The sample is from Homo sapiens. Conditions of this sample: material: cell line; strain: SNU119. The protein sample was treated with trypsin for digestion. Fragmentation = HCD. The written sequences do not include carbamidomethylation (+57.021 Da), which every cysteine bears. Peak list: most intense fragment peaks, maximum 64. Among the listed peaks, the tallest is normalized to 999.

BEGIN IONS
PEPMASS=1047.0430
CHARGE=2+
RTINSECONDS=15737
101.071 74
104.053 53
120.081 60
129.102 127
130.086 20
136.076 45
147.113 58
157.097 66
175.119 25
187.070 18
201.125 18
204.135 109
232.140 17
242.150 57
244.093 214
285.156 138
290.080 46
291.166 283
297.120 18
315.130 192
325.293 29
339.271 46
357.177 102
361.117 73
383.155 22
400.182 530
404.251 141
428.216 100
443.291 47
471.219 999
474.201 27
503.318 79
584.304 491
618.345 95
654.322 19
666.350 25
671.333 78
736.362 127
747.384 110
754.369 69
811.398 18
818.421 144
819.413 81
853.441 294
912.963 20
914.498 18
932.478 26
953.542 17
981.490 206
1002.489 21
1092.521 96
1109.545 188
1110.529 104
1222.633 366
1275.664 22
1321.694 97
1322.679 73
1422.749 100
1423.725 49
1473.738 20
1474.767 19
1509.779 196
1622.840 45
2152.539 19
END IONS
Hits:
1. (carb)-IQDALSTVLQYAEDVLSGK (99%)
Chemical formula: C91H149N23O33
Calculated monoisotopic mass: 2092.0688 Da
Share of listed intensity explained: 82%
Bond coverage: 18 of 18
Protein match: Eukaryotic translation initiation factor 3 subunit F (EIF3F, O00303)
Residues: 279-297
Taxon: Homo sapiens
Fragment annotation: 147.113 is y1; 204.135 is y2; 291.166 is y3; 404.251 is y4; 503.318 is y5; 618.345 is y6; 747.384 is y7; 818.421 is y8; 981.490 is y9; 1109.545 is y10; 1222.633 is y11; 1321.694 is y12; 1422.749 is y13; 1509.779 is y14; 157.097 is b1; 285.156 is b2; 400.182 is b3; 471.219 is b4; 584.304 is b5; 671.333 is b6; 1275.664 is b11; 130.086 is y1-NH3; 1092.521 is y10-NH3; 383.155 is b3-NH3; 754.369 is b7-H2O; 853.441 is b8-H2O; 129.102 is a1; 187.070 is internal-DA; 201.125 is internal-LS; 242.150 is internal-LQ; 244.093 is internal-QD; 315.130 is internal-QDA; 428.216 is internal-QDAL; 101.071 is imm Q; 136.076 is imm Y